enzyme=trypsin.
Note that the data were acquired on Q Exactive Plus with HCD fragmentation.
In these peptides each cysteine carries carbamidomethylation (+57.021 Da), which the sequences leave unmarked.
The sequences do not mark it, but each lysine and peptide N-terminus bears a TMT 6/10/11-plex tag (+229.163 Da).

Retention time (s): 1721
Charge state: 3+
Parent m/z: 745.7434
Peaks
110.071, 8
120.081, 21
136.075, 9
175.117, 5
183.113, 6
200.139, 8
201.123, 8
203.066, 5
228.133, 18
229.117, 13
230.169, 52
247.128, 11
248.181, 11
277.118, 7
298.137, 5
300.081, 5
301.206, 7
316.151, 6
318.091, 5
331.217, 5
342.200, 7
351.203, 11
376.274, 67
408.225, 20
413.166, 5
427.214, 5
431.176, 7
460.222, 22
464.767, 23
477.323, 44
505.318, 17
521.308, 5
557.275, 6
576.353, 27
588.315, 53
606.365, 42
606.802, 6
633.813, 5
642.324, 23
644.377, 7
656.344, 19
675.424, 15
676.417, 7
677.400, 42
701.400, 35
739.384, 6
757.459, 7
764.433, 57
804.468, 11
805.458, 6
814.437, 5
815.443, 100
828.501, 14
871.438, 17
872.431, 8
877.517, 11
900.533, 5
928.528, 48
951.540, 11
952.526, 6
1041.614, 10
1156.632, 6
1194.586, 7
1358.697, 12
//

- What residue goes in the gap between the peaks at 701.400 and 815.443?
  Subtraction gives 114.043, which matches the residue mass of asparagine (N) (114.043).

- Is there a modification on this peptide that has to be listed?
  None.

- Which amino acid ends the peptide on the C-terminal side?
  It is lysine (K).

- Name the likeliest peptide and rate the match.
    TAGEINLLDSDLSAETK	99%

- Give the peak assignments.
  376.274,y1
477.323,y2
606.365,y3
677.400,y4
764.433,y5
877.517,y6
331.217,b1
588.315,b4
701.400,b5
815.443,b6
928.528,b7
1041.614,b8
1156.632,b9
1358.697,b11
900.533,a7
183.113,internal LS-18
200.139,internal IN-28
201.123,internal LS
203.066,internal DS
228.133,internal IN
229.117,internal LD
298.137,internal LDS-18
300.081,internal DSD-18
316.151,internal LDS
318.091,internal DSD
342.200,internal LLD
431.176,internal LDSD
230.169,whole tag

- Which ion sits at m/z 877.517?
  m/z 877.517 represents y6, namely the last 6 residues (LSAETK), charge 1+.